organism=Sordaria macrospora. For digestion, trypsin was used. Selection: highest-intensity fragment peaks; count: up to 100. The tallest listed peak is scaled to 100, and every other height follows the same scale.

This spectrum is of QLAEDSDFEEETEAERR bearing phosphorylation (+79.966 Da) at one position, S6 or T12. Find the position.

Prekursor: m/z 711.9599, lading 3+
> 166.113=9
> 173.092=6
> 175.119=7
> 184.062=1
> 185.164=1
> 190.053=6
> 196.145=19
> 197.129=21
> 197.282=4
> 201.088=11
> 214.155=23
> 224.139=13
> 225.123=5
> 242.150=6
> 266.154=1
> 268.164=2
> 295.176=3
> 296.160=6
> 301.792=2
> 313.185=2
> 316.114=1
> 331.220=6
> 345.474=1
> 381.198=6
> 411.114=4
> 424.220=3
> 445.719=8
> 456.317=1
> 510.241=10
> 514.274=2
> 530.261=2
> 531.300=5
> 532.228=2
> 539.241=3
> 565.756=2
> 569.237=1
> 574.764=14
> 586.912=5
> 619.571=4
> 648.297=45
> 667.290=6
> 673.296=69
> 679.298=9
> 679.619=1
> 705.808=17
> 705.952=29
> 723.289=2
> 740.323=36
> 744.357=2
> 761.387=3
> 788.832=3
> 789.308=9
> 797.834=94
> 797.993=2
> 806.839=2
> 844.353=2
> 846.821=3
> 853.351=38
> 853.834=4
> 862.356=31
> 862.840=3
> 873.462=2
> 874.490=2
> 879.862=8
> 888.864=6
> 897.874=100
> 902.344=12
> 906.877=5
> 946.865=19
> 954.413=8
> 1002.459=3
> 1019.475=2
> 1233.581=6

The location is S6: QLAEDS[Phospho]DFEEETEAERR. Judged by y9^2 at 574.764, y10^2 at 648.297 and y11^2 at 705.808, the fit is to S6 and not to T12.

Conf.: 99%
Labelled peaks: 175.119 = y1; 331.220 = y2; 166.113 = y2^2; 531.300 = y4; 266.154 = y4^2; 761.387 = y6; 381.198 = y6^2; 445.719 = y7^2; 1019.475 = y8; 510.241 = y8^2; 574.764 = y9^2; 648.297 = y10^2; 705.808 = y11^2; 789.308 = y12^2; 846.821 = y13^2; 946.865 = y15^2; 242.150 = b2; 313.185 = b3; 514.274 = y4-NH3; 744.357 = y6-NH3; 565.756 = y9-H2O^2; 740.323 = y12-H3PO4^2; 797.834 = y13-H3PO4^2; 862.356 = y14-H3PO4^2; 902.344 = y14-H2O^2; 897.874 = y15-H3PO4^2; 954.413 = y16-H3PO4^2; 224.139 = b2-H2O; 225.123 = b2-NH3; 295.176 = b3-H2O; 296.160 = b3-NH3; 424.220 = b4-H2O; 539.241 = b5-H2O; 214.155 = a2; 679.298 = p-H3PO4^3; 705.952 = p-H2O^3; 173.092 = internal AE-CO; 201.088 = internal AE; 316.114 = internal AED